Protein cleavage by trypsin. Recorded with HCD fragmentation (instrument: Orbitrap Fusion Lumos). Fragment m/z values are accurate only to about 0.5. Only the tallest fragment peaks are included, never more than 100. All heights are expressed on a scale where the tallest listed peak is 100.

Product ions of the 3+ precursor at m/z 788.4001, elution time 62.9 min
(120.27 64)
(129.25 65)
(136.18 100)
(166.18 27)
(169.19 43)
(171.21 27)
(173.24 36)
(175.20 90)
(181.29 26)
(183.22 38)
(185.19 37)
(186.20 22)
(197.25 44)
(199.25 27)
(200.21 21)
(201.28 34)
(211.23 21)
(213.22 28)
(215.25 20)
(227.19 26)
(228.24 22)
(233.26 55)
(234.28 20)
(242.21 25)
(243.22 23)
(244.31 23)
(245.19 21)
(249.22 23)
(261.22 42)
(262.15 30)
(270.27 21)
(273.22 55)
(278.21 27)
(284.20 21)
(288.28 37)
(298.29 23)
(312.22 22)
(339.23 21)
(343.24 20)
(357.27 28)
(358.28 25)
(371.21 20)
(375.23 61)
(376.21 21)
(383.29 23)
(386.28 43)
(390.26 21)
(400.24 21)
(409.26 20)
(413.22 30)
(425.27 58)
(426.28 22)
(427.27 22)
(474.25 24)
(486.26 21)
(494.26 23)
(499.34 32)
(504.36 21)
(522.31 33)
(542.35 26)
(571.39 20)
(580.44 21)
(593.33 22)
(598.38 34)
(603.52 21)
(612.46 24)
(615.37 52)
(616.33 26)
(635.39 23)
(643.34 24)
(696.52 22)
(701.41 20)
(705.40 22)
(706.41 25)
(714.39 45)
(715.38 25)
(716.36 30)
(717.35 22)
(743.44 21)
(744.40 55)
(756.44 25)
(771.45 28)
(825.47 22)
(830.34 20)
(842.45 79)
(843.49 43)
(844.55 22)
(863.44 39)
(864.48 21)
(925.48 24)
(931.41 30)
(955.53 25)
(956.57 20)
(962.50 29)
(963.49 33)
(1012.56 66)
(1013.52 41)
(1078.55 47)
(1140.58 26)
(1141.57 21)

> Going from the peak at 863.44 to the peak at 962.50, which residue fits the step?
Measured gap 99.06 versus residue mass 99.07: a match to valine (V).

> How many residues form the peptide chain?
Length: 19 residues.

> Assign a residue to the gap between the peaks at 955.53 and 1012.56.
They sit 57.03 apart, and that matches glycine (G) (residue mass 57.02).

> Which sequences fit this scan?
VPYNFLEVNM[+15.9949]QGIQVW[+3.9949]HLR
Estimated probability: 90%
Alternative assignments: none

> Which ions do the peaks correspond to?
175.20 = y1, 288.28 = y2, 425.27 = y3, 213.22 = y3^2+, 615.37 = y4, 714.39 = y5, 842.45 = y6, 955.53 = y7, 1012.56 = y8, 1140.58 = y9, 701.41 = y11^2+, 197.25 = b2, 474.25 = b4, 863.44 = b7, 962.50 = b8, 612.46 = b10^2+, 716.36 = b6-H2O, 169.19 = a2, 593.33 = a5, 706.41 = a6, 825.47 = b14^2+ or y6-NH3, 120.27 = imm(F), 136.18 = imm(Y), 426.28 = y3 iso1, 616.33 = y4 iso1, 715.38 = y5 iso1, 843.49 = y6 iso1, 864.48 = b7 iso1, 1013.52 = y8 iso1, 1141.57 = y9 iso1

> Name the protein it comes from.
Outer membrane protein Slp (slp, P37194), residues 129 to 147.

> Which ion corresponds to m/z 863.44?
The peak at m/z 863.44 is b7: the first 7 residues (VPYNFLE), charge 1+.

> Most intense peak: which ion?
The signal at m/z 136.18 corresponds to imm(Y), namely the immonium ion of tyrosine.